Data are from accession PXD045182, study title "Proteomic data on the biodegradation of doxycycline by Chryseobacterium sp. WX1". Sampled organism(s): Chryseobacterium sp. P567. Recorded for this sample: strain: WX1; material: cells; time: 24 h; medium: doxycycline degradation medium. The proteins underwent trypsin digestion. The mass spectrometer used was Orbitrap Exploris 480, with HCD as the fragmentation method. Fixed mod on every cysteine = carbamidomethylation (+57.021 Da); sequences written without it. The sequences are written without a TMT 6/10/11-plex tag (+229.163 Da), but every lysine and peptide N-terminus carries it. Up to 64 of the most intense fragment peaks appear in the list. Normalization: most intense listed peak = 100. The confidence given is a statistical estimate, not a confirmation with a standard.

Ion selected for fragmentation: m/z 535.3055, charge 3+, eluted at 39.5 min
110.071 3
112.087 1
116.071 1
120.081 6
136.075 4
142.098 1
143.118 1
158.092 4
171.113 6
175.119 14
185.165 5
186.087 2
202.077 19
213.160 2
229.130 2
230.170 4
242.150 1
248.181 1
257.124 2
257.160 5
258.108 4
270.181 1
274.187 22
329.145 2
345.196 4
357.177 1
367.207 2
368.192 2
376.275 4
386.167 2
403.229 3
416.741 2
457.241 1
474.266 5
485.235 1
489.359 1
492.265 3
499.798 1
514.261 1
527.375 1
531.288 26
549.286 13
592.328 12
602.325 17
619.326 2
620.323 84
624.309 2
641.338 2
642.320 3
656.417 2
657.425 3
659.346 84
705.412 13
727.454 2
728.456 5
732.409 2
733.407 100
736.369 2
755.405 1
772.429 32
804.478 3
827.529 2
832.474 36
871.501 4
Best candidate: DFGALVLGAGAEVR [near certain]
Modifications: only the fixed ones
Bond coverage: 13 of 13
From protein: TonB-dependent receptor (EG352_10160, A0AAD0YWA3)
Peak identities:
| m/z | ion |
|---|---|
| 733.407 | b5 |
| 659.346 | y7 |
| 620.323 | b4 |
| 832.474 | b6 |
| 772.429 | y8 |
| 531.288 | y5 |
| 274.187 | y2 |
| 602.325 | y6 |
| 175.119 | y1 |
| 549.286 | b3 |
| 705.412 | a5 |
| 592.328 | a4 |
| 120.081 | F immonium |
| 171.113 | LG internal |
| 257.160 | y2-NH3 |
| 474.266 | y4 |
| 185.165 | LV-CO internal |
| 158.092 | y1-NH3 |
| 345.196 | b1 |
| 258.108 | GAE internal |
| 230.170 | cleaved tag |
| 871.501 | y9 |
| 804.478 | a6 |
| 642.320 | y7-NH3 |
| 403.229 | y3 |
| 492.265 | b2 |
| 213.160 | LV internal |
| 186.087 | GAG internal |
| 641.338 | y7-H2O |
| 257.124 | GAGA internal |
| 329.145 | AGAE internal |
| 143.118 | LG-CO internal |
| 514.261 | y5-NH3 |
| 457.241 | y4-NH3 |
| 755.405 | y8-NH3 |
| 357.177 | GAEV internal |
| 112.087 | R-NH3 immonium |
| 242.150 | GAL internal |
| 270.181 | VLG internal |